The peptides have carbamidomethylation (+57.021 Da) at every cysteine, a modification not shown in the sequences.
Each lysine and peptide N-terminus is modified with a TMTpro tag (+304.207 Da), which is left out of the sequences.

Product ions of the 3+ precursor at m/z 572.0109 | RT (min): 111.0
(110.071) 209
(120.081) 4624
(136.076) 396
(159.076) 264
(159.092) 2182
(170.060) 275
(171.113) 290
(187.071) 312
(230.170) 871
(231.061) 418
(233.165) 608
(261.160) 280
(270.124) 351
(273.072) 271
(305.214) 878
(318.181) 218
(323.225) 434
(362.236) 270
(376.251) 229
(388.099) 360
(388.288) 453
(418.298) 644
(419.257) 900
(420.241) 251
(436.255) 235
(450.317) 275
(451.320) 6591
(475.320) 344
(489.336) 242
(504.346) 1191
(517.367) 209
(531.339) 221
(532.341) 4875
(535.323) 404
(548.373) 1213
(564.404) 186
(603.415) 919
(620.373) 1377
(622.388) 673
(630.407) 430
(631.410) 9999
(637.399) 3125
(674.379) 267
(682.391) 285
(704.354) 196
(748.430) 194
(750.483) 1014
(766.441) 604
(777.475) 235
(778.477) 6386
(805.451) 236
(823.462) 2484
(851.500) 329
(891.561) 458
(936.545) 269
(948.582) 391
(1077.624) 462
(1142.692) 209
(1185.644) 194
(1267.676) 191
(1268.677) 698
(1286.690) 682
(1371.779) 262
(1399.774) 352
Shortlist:
1. GGLVFIGEWK (confidence 99%)
Mods: only the fixed ones
Elemental formula: C70[13C]14H130N14[15N]4O19
Calculated monoisotopic mass: 1713.0111 Da
Explained intensity: 79%
Backbone bonds with an ion: 9 of 9
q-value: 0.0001
Protein: Mannosyl-oligosaccharide 1,2-alpha-mannosidase IB (Man1a2, P39098)
Protein's organism: Mus musculus
Measured neutral mass: 1713.011 Da
Fragment assignments:
120.081  imm F
159.076  GE-CO internal
159.092  imm W
171.113  GL internal
187.071  GE internal
233.165  FI-CO internal
261.160  FI internal
305.214  tag ion
318.181  FIG internal
362.236  b1+
419.257  b2+
451.320  y1+
504.346  a3+
532.341  b3+
603.415  a4+
620.373  y2-NH3+
631.410  b4+
637.399  y2+
748.430  y3-H2O+
750.483  a5+
766.441  y3+
778.477  b5+
805.451  y4-H2O+
823.462  y4+
891.561  b6+
936.545  y5+
948.582  b7+
1077.624  b8+

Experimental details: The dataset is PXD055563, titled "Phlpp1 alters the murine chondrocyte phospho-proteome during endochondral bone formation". The sample comes from Mus musculus. Experimental condition: material: chondrocytes; extract: total protein (unenriched); fraction: 07. Cleaved with trypsin. Measured on Orbitrap Fusion Lumos.